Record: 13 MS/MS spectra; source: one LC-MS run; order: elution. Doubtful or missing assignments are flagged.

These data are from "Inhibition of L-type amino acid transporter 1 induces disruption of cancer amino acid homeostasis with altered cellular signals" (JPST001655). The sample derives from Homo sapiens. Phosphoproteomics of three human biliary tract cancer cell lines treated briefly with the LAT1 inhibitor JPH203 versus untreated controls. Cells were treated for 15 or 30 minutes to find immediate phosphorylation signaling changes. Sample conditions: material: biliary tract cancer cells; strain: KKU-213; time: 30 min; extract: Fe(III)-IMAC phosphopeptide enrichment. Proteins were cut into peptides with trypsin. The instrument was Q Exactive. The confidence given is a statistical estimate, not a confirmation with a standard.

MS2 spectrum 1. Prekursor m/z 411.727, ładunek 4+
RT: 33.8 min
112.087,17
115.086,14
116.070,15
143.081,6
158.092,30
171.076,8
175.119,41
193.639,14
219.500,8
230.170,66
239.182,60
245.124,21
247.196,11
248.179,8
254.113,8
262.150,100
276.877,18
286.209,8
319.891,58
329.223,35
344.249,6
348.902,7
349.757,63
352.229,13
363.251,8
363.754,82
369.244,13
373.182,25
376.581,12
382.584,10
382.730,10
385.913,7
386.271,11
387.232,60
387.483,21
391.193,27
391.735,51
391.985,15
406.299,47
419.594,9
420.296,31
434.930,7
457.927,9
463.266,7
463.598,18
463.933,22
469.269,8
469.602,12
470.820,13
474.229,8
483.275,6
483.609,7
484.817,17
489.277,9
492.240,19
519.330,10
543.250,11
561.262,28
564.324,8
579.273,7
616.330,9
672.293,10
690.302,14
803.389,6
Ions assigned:
| m/z | ion |
|---|---|
| 175.119 | y_1 +R |
| 262.150 | y_2 +S |
| 391.193 | y_3 +E |
| 492.240 | y_4 +T |
| 386.271 | b_1 +[TMT6plex]-R |
| 193.639 | b_1 2+ |
| 286.209 | b_3 3+ +K[TMT6plex]L |
| 329.223 | b_4 3+ +E |
| 158.092 | y_1-NH3 |
| 245.124 | y_2-NH3 |
| 373.182 | y_3-H2O |
| 474.229 | y_4-H2O |
| 561.262 | y_5-H3PO4 |
| 690.302 | y_6-H3PO4 |
| 803.389 | y_7-H3PO4 |
| 363.754 | b_2-NH3 2+ |
| 420.296 | b_3-NH3 2+ |
| 484.817 | b_4-NH3 2+ |
| 387.232 | parent-H3PO4 4+ |
| 112.087 | immonium R-NH3 |
| 230.170 | whole tag |
| 387.483 | parent-H3PO4 4+ M+1 |
Leading candidate: [TMT6plex]-RK[TMT6plex]LES[Phospho]TESR
Confidence: 90%
Could also be: [TMT6plex]-RK[TMT6plex]LEST[Phospho]ESR (5%)
The site of the modification is ambiguous.

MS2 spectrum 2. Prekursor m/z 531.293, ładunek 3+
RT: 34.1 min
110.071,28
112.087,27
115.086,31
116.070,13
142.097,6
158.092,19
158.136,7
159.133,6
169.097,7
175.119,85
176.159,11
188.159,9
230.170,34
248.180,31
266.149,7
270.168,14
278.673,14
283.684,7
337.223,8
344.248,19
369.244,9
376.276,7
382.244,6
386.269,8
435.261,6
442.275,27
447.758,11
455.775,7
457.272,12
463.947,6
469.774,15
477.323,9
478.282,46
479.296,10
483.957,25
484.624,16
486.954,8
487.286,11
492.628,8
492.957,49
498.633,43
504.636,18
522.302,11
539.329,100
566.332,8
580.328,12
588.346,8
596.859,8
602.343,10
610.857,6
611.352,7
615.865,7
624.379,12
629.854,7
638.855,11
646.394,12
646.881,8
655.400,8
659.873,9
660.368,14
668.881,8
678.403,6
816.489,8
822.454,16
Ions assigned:
| m/z | ion |
|---|---|
| 175.119 | y_1 +R |
| 442.275 | y_4 +PAV |
| 539.329 | y_5 +P |
| 270.168 | y_5 2+ |
| 469.774 | y_9 2+ |
| 386.269 | b_1 +[TMT6plex]-R |
| 158.092 | y_1-NH3 |
| 522.302 | y_5-NH3 |
| 678.403 | y_6-NH3 |
| 822.454 | y_8-NH3 |
| 278.673 | b_3-H3PO4 2+ |
| 655.400 | b_4-H3PO4 |
| 478.282 | b_7-H3PO4 2+ |
| 610.857 | b_10-H3PO4 2+ |
| 498.633 | parent-H3PO4 3+ |
| 169.097 | int(PA) |
| 266.149 | int(PPA) |
| 112.087 | immonium R-NH3 |
| 230.170 | whole tag |
Leading candidate: [TMT6plex]-RTS[Phospho]VGSRPPAVR
Confidence: 70%
Could also be: [TMT6plex]-RT[Phospho]SVGSRPPAVR (30%)
The site of the modification is ambiguous.

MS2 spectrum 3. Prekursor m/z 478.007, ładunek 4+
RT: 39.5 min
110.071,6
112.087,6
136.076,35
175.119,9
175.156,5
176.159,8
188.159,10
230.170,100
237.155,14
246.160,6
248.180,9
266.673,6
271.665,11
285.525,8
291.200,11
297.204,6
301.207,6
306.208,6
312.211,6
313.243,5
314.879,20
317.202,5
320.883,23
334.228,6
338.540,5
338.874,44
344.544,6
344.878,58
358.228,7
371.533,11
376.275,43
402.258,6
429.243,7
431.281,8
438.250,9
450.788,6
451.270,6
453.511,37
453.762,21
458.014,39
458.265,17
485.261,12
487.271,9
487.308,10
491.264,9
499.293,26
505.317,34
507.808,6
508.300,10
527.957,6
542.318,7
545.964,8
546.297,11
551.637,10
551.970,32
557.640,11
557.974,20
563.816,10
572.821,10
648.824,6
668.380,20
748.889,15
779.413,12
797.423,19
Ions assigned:
| m/z | ion |
|---|---|
| 376.275 | y_1 +K[TMT6plex] |
| 505.317 | y_2 +E |
| 668.380 | y_3 +Y |
| 797.423 | y_4 +E |
| 317.202 | b_1 +[TMT6plex]-S |
| 237.155 | b_2 2+ +R |
| 371.533 | b_5 3+ +S[Phospho]K[TMT6plex]D |
| 487.308 | y_2-H2O |
| 779.413 | y_4-H2O |
| 271.665 | b_3-H3PO4 2+ |
| 507.808 | b_5-H3PO4 2+ |
| 453.511 | parent-H3PO4 4+ |
| 112.087 | immonium R-NH3 |
| 136.076 | immonium Y |
| 230.170 | whole tag |
| 453.762 | parent-H3PO4 4+ M+1 |
Leading candidate: [TMT6plex]-SRS[Phospho]K[TMT6plex]DEYEK[TMT6plex]
Confidence: 98%

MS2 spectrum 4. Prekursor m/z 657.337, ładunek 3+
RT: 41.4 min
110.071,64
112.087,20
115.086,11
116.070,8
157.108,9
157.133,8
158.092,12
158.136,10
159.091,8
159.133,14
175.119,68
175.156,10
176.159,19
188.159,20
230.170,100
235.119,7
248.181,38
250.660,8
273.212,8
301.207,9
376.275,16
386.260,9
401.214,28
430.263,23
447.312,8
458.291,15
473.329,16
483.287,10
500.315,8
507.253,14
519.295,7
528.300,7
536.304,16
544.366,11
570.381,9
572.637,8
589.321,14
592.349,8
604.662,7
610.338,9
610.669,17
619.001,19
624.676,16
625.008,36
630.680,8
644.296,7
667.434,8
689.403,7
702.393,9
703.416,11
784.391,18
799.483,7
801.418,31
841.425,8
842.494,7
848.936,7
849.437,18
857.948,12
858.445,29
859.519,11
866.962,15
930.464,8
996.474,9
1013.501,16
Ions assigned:
| m/z | ion |
|---|---|
| 175.119 | y_1 +R |
| 859.519 | y_5 |
| 430.263 | y_5 2+ |
| 500.315 | b_2 +[TMT6plex]-NR |
| 250.660 | b_2 2+ |
| 801.418 | b_4 +WD |
| 401.214 | b_4 2+ |
| 930.464 | b_5 +E |
| 157.108 | y_1-H2O |
| 158.092 | y_1-NH3 |
| 842.494 | y_5-NH3 |
| 536.304 | y_7-H3PO4 2+ |
| 483.287 | b_2-NH3 |
| 784.391 | b_4-NH3 |
| 1013.501 | b_6-H3PO4 |
| 507.253 | b_6-H3PO4 2+ |
| 624.676 | parent-H3PO4 3+ |
| 112.087 | immonium R-NH3 |
| 159.091 | immonium W |
| 230.170 | whole tag |
| 625.008 | parent-H3PO4 3+ M+1 |
Leading candidate: [TMT6plex]-NRWDET[Phospho]PK[TMT6plex]TER
Confidence: 99%

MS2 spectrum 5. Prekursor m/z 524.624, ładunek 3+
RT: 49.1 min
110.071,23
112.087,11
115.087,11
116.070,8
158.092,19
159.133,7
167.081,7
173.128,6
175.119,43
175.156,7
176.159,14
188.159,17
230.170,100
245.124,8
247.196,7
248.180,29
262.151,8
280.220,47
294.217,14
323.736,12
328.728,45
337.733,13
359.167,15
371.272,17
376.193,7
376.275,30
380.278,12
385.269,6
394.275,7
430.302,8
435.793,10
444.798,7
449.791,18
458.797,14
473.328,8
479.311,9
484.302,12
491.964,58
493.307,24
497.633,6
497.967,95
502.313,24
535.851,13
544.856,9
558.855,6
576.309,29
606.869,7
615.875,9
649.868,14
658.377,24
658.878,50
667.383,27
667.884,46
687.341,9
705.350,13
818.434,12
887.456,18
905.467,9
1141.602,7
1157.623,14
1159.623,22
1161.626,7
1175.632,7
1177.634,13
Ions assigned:
| m/z | ion |
|---|---|
| 175.119 | y_1 +R |
| 262.151 | y_2 +S |
| 376.193 | y_3 +N |
| 576.309 | y_5 +SI |
| 705.350 | y_6 +E |
| 818.434 | y_7 +L |
| 294.217 | b_1 2+ +[TMT6plex]-K[TMT6plex] |
| 158.092 | y_1-NH3 |
| 245.124 | y_2-NH3 |
| 359.167 | y_3-NH3 |
| 687.341 | y_6-H2O |
| 887.456 | y_8-H3PO4 |
| 328.728 | b_2-H3PO4 2+ |
| 385.269 | b_3-H3PO4 2+ |
| 449.791 | b_4-H3PO4 2+ |
| 493.307 | b_5-H3PO4 2+ |
| 606.869 | b_7-H3PO4 2+ |
| 491.964 | parent-H3PO4 3+ |
| 112.087 | immonium R-NH3 |
| 230.170 | whole tag |
Leading candidate: [TMT6plex]-K[TMT6plex]S[Phospho]LESINSR
Confidence: 99%

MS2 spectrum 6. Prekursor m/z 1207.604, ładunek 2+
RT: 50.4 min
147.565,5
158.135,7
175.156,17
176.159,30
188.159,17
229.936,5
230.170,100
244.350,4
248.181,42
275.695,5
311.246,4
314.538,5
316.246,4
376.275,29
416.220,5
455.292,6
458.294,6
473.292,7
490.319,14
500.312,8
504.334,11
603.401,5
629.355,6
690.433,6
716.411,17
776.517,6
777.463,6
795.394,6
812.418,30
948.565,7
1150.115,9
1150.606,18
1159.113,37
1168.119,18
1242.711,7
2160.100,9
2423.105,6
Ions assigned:
| m/z | ion |
|---|---|
| 376.275 | y_1 +K[TMT6plex] |
| 490.319 | y_2 +N |
| 603.401 | y_3 +I |
| 690.433 | y_4 +S |
| 777.463 | y_5 +S |
| 500.312 | b_2 +[TMT6plex]-NR |
| 629.355 | b_3 +E |
| 473.292 | y_2-NH3 |
| 812.418 | b_5-H3PO4 |
| 230.170 | whole tag |
Leading candidate: [TMT6plex]-NRENS[Phospho]PSSQSAGLSSINK[TMT6plex]
Confidence: 65%
Could also be: [TMT6plex]-NRENSPSS[Phospho]QSAGLSSINK[TMT6plex] (10%); [TMT6plex]-NRENSPS[Phospho]SQSAGLSSINK[TMT6plex] (5%); [TMT6plex]-NRENSPSSQS[Phospho]AGLSSINK[TMT6plex] (5%)
The site of the modification is ambiguous.

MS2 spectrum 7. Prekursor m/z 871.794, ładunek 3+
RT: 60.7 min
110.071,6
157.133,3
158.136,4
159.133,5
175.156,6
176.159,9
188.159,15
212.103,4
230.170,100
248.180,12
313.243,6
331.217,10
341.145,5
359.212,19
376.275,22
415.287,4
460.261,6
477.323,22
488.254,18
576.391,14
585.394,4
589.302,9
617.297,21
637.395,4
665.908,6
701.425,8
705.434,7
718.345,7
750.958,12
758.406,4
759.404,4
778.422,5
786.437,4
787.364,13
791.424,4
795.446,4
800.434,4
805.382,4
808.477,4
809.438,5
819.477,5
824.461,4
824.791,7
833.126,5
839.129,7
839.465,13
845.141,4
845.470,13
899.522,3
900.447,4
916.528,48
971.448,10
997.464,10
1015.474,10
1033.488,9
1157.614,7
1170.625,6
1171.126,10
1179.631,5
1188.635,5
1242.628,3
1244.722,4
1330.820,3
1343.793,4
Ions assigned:
| m/z | ion |
|---|---|
| 376.275 | y_1 +K[TMT6plex] |
| 477.323 | y_2 +T |
| 576.391 | y_3 +V |
| 705.434 | y_4 +E |
| 819.477 | y_5 +N |
| 916.528 | y_6 +P |
| 637.395 | y_7 2+ +K[TMT6plex] |
| 665.908 | y_8 2+ +G |
| 701.425 | y_9 2+ +A |
| 750.958 | y_10 2+ +V |
| 808.477 | y_11 2+ +D |
| 359.212 | b_1 +[TMT6plex]-E |
| 488.254 | b_2 +E |
| 617.297 | b_3 +E |
| 718.345 | b_4 +T |
| 899.522 | y_13-H3PO4 2+ |
| 787.364 | b_5-H3PO4 |
| 900.447 | b_6-H3PO4 |
| 1015.474 | b_7-H3PO4 |
| 800.434 | b_11-H3PO4 2+ |
| 331.217 | a_1 |
| 460.261 | a_2 |
| 589.302 | a_3 |
| 839.129 | parent-H3PO4 3+ |
| 212.103 | int(PN) |
| 341.145 | int(PNE) |
| 415.287 | int(GK[TMT6plex]) |
| 585.394 | int(VAGK[TMT6plex]) |
| 230.170 | whole tag |
| 839.465 | parent-H3PO4 3+ M+1 |
Leading candidate: [TMT6plex]-EEETS[Phospho]IDVAGK[TMT6plex]PNEVTK[TMT6plex]
Confidence: 98%

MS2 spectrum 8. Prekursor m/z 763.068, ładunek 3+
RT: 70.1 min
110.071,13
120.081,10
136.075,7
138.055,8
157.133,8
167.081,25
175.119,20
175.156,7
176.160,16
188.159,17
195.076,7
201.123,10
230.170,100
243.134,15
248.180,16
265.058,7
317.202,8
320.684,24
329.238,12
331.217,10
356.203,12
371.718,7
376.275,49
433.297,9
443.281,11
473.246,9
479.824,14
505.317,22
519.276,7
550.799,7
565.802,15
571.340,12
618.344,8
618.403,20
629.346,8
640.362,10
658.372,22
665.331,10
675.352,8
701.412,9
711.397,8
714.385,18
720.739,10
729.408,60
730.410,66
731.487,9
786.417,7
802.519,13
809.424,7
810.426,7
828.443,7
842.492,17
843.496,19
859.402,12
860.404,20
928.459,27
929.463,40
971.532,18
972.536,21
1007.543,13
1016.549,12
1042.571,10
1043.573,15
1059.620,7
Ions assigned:
| m/z | ion |
|---|---|
| 376.275 | y_1 +K[TMT6plex] |
| 505.317 | y_2 +E |
| 618.403 | y_3 +L |
| 731.487 | y_4 +L |
| 802.519 | y_5 +A |
| 1059.620 | y_7 +QE |
| 928.459 | y_14 2+ |
| 331.217 | b_1 +[TMT6plex]-T |
| 675.352 | b_5-H3PO4 |
| 565.802 | b_9-H3PO4 2+ |
| 786.417 | b_13-H3PO4 2+ |
| 730.410 | parent-H3PO4 3+ |
| 230.170 | whole tag |
Leading candidate: [TMT6plex]-TTS[Phospho]SSLRADQEALLEK[TMT6plex]
Confidence: 35%
Could also be: [TMT6plex]-TT[Phospho]SSSLRADQEALLEK[TMT6plex] (35%); [TMT6plex]-TTSS[Phospho]SLRADQEALLEK[TMT6plex] (15%); [TMT6plex]-TTSSS[Phospho]LRADQEALLEK[TMT6plex] (15%)
The site of the modification is ambiguous.

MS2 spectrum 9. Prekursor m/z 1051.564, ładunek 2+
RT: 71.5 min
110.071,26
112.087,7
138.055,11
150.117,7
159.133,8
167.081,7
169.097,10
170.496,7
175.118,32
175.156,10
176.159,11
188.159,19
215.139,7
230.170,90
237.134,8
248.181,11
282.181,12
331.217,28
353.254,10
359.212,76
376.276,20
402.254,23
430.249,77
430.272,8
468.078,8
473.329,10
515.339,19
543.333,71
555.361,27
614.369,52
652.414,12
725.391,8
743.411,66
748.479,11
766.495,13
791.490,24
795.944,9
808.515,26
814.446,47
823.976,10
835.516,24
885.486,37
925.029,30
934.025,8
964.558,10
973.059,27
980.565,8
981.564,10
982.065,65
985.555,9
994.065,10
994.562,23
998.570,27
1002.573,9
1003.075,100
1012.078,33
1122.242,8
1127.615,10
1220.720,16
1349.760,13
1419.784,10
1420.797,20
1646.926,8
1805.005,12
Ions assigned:
| m/z | ion |
|---|---|
| 175.118 | y_1 +R |
| 555.361 | y_5 |
| 808.515 | y_7 +PR |
| 359.212 | b_1 +[TMT6plex]-E |
| 430.249 | b_2 +A |
| 543.333 | b_3 +L |
| 614.369 | b_4 +A |
| 743.411 | b_5 +E |
| 814.446 | b_6 +A |
| 885.486 | b_7 +A |
| 998.570 | b_8 +L |
| 1127.615 | b_9 +E |
| 791.490 | y_7-NH3 |
| 980.565 | b_8-H2O |
| 331.217 | a_1 |
| 402.254 | a_2 |
| 515.339 | a_3 |
| 1002.573 | parent-H3PO4 2+ |
| 169.097 | int(PA) |
| 282.181 | int(PAL) |
| 112.087 | immonium R-NH3 |
| 230.170 | whole tag |
| 981.564 | b_8-H2O M+1 |
Leading candidate: [TMT6plex]-EALAEAALES[Phospho]PRPALVR
Confidence: 99%

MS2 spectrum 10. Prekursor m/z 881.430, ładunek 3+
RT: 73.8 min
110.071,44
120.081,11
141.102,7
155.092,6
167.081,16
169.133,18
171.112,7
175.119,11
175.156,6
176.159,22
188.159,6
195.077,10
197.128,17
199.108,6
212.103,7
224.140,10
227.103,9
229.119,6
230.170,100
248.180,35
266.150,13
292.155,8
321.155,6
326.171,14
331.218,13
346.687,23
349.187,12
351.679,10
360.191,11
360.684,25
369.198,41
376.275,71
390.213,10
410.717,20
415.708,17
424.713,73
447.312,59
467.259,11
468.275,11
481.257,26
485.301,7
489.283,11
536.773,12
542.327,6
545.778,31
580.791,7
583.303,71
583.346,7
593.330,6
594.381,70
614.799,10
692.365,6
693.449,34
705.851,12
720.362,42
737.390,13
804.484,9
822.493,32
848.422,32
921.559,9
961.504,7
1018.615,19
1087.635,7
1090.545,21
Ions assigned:
| m/z | ion |
|---|---|
| 376.275 | y_1 +K[TMT6plex] |
| 447.312 | y_2 +A |
| 594.381 | y_3 +F |
| 693.449 | y_4 +V |
| 822.493 | y_5 +E |
| 921.559 | y_6 +V |
| 1018.615 | y_7 +P |
| 331.218 | b_1 +[TMT6plex]-T |
| 468.275 | b_2 +H |
| 583.303 | b_3 +D |
| 292.155 | b_3 2+ |
| 720.362 | b_4 +H |
| 360.684 | b_4 2+ |
| 848.422 | b_5 +Q |
| 424.713 | b_5 2+ |
| 961.504 | b_6 +L |
| 481.257 | b_6 2+ |
| 1090.545 | b_7 +E |
| 545.778 | b_7 2+ |
| 804.484 | y_5-H2O |
| 1087.635 | y_8-H3PO4 |
| 351.679 | b_4-H2O 2+ |
| 415.708 | b_5-H2O 2+ |
| 536.773 | b_7-H2O 2+ |
| 692.365 | a_4 |
| 169.133 | int(PV-CO) |
| 197.128 | int(PV) |
| 229.119 | int(VE) |
| 326.171 | int(PVE) |
| 110.071 | immonium H |
| 120.081 | immonium F |
| 230.170 | whole tag |
Leading candidate: [TMT6plex]-THDHQLES[Phospho]SLS[Phospho]PVEVFAK[TMT6plex]
Confidence: 50%
Could also be: [TMT6plex]-THDHQLESS[Phospho]LS[Phospho]PVEVFAK[TMT6plex] (40%); [TMT6plex]-THDHQLES[Phospho]S[Phospho]LSPVEVFAK[TMT6plex] (5%)
The site of the modification is ambiguous.

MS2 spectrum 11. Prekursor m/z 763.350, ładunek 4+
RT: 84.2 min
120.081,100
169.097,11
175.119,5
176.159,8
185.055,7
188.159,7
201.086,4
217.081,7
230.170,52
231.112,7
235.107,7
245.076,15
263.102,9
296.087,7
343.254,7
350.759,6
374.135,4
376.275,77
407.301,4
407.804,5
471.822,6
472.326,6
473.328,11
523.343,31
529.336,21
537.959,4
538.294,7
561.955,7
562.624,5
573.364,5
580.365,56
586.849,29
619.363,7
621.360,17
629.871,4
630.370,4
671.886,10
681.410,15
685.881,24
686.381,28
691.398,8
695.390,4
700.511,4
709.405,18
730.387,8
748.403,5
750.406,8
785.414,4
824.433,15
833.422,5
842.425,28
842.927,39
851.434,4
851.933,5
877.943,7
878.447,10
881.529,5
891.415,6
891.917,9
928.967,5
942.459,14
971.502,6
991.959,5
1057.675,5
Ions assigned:
| m/z | ion |
|---|---|
| 376.275 | y_1 +K[TMT6plex] |
| 523.343 | y_2 +F |
| 580.365 | y_3 +G |
| 709.405 | y_4 +E |
| 824.433 | y_5 +D |
| 971.502 | y_6 +F |
| 343.254 | b_1 +[TMT6plex]-L |
| 700.511 | b_2 +K[TMT6plex] |
| 350.759 | b_2 2+ |
| 407.301 | b_3 2+ +L |
| 471.822 | b_4 2+ +E |
| 529.336 | b_5 2+ +D |
| 586.849 | b_6 2+ +D |
| 691.398 | y_4-H2O |
| 621.360 | b_7-H3PO4 2+ |
| 685.881 | b_8-H3PO4 2+ |
| 750.406 | b_9-H3PO4 2+ |
| 891.415 | b_11-H3PO4 2+ |
| 201.086 | int(AE) |
| 217.081 | int(ED-CO) |
| 235.107 | int(FD-CO) |
| 245.076 | int(ED) |
| 263.102 | int(FD) |
| 120.081 | immonium F |
| 230.170 | whole tag |
| 407.804 | b_3 2+ M+1 |
| 472.326 | b_4 2+ M+1 |
| 686.381 | b_8-H3PO4 2+ M+1 |
| 891.917 | b_11-H3PO4 2+ M+1 |
Leading candidate: [TMT6plex]-LK[TMT6plex]LEDDS[Phospho]EES[Phospho]DAEFDEGFK[TMT6plex]
Confidence: 99%

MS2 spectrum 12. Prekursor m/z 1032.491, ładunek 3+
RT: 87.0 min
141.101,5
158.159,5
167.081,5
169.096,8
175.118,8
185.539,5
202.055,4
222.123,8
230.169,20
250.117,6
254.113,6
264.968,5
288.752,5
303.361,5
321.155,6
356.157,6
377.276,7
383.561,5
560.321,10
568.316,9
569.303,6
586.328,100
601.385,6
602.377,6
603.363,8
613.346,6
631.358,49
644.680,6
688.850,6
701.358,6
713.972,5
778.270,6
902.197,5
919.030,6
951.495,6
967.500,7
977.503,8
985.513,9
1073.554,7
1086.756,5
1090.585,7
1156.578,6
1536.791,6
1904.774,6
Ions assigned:
| m/z | ion |
|---|---|
| 175.118 | y_1 +R |
| 586.328 | y_5 |
| 701.358 | y_6 +D |
| 977.503 | y_8 +YI |
| 1090.585 | y_9 +I |
| 560.321 | b_4 |
| 631.358 | b_5 +A |
| 568.316 | y_5-H2O |
| 569.303 | y_5-NH3 |
| 1073.554 | y_9-NH3 |
| 613.346 | b_5-H2O |
| 985.513 | b_9-H3PO4 |
| 603.363 | a_5 |
| 141.101 | int(AP-CO) |
| 169.096 | int(AP) |
| 230.169 | whole tag |
Leading candidate: [TMT6plex]-AASTAPS[Phospho]STST[Phospho]PAASSAGLIYIDPSNLR
Confidence: 15%
Could also be: [TMT6plex]-AASTAPSS[Phospho]TST[Phospho]PAASSAGLIYIDPSNLR (10%); [TMT6plex]-AASTAPSSTST[Phospho]PAASS[Phospho]AGLIYIDPSNLR (5%); [TMT6plex]-AASTAPSSTST[Phospho]PAAS[Phospho]SAGLIYIDPSNLR (5%)
The site of the modification is ambiguous.

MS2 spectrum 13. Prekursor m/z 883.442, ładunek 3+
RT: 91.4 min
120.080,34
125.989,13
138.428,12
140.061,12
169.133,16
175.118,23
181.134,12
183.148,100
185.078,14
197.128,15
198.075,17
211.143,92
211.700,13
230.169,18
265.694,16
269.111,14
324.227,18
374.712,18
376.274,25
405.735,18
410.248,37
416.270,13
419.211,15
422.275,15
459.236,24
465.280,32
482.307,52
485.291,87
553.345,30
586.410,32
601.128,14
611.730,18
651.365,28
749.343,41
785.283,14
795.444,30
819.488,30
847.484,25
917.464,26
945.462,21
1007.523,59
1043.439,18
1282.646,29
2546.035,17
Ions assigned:
| m/z | ion |
|---|---|
| 175.118 | y_1 +R |
| 482.307 | y_4 +PPI |
| 553.345 | y_5 +A |
| 795.444 | y_7 +QN |
| 1007.523 | y_9 +PD |
| 1282.646 | y_11 +FQ |
| 416.270 | b_2 +[TMT6plex]-SV |
| 1043.439 | b_7 |
| 465.280 | y_4-NH3 |
| 485.291 | b_3-H3PO4 |
| 749.343 | b_5-H3PO4 |
| 945.462 | b_7-H3PO4 |
| 324.227 | int(PLL) |
| 120.080 | immonium F |
| 230.169 | whole tag |
Leading candidate: [TMT6plex]-SVS[Phospho]PS[Phospho]PVPLLFQPDQNAPPIR
Confidence: 99%